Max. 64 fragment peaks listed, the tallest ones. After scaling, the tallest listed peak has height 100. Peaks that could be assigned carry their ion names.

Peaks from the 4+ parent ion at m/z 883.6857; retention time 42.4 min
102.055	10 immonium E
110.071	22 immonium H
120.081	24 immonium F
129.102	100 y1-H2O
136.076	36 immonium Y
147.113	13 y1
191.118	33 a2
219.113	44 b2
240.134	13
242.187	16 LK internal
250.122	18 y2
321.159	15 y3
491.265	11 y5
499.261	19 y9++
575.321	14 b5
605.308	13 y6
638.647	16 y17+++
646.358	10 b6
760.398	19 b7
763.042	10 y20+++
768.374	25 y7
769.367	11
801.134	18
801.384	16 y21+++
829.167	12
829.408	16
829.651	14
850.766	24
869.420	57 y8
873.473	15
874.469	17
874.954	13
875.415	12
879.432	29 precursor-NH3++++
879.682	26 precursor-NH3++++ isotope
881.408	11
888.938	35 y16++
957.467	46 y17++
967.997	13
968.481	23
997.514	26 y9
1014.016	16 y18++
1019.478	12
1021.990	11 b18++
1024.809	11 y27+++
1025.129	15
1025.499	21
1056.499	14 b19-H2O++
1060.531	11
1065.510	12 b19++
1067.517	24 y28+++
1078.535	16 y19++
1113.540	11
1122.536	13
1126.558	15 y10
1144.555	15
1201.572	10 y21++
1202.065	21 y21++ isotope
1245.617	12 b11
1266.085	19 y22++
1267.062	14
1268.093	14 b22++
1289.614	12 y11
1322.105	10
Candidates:
- AFLKDANLQEDMELHGMVSLYEKTYNGLACK - confident
PTMs: none | Molecular formula: C155H243N39O49S3 | Theoretical neutral mass: 3530.6884 Da | Backbone bonds with an ion: 25 of 30 | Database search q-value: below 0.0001 | Organism: Akkermansia muciniphila | Observed mass: 3530.714 Da | Order not shown by the fragments: A1-F2, L8-Q9, G16-V18, G27-L28

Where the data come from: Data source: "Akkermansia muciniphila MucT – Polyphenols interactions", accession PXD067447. Organism: Akkermansia muciniphila ATCC BAA-835. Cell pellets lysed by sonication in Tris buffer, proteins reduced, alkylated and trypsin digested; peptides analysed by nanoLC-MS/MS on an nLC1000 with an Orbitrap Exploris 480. Protein cleavage by trypsin. MS instrument: Orbitrap Exploris 480 | fragmentation: HCD.